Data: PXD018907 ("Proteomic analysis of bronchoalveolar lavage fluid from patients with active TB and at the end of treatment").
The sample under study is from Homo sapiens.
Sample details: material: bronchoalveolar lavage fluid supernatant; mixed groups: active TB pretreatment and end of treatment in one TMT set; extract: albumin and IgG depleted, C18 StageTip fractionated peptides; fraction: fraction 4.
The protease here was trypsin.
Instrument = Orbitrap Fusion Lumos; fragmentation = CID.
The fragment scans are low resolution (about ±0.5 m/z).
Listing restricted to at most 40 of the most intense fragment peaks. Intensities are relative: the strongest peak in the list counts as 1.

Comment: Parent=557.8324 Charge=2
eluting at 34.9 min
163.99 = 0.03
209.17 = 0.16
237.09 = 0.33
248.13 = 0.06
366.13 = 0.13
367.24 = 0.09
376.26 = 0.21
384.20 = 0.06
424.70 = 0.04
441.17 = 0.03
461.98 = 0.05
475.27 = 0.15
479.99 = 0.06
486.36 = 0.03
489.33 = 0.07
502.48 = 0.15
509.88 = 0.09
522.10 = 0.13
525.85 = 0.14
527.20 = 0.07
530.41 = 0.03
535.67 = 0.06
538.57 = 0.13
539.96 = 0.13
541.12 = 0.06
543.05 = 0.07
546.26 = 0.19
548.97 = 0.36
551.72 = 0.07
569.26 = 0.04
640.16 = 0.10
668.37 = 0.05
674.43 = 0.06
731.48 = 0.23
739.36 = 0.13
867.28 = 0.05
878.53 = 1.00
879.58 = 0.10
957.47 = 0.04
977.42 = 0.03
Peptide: HVFGQAVK(tmt)
Reliability: 0.99
Precursor error: +0.4 ppm
Matched intensity: 67%
Backbone bonds with an ion: 7 of 7
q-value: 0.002
Precursor neutral mass: 1113.650 Da
Stretches of unproven order: none
Fragment assignments: {"a2": 209.17, "b2": 237.09, "b3-H2O": 366.13, "y1": 376.26, "b3": 384.20, "b4": 441.17, "y2": 475.27, "y7²⁺": 489.33, "y3": 546.26, "precursor-H2O²⁺": 548.97, "b5": 569.26, "b6": 640.16, "y4": 674.43, "y5": 731.48, "b7": 739.36, "y6": 878.53, "y6 isotope": 879.58}